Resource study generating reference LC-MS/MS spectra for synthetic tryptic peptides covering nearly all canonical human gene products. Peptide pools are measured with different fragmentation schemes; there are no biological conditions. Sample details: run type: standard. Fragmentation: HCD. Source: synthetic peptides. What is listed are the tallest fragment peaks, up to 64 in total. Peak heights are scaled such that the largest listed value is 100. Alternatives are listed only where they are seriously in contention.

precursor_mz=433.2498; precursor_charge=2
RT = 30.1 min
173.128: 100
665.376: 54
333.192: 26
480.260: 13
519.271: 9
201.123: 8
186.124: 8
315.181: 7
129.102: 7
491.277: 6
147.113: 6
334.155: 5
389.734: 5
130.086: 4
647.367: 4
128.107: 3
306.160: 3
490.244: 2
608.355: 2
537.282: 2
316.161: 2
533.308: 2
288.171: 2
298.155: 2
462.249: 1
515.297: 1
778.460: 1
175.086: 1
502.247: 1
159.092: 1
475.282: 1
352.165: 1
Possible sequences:
1) SIGKFWK	0.99
Calculated mass: 864.4858 Da; Error: -0.8 ppm; Explained intensity: 90%
Peaks accounted for: y1 at 147.113; y2 at 333.192; y3 at 480.260; y4 at 608.355; y5 at 665.376; y6 at 778.460; y6^2+ at 389.734; b2 at 201.123; b5 at 533.308; y1-H2O at 129.102; y1-NH3 at 130.086; y2-H2O at 315.181; y3-H2O at 462.249; b5-H2O at 515.297; a2 at 173.128; GK internal at 186.124; FW-CO internal at 306.160; FW internal at 334.155; GKFW internal at 519.271; W immonium at 159.092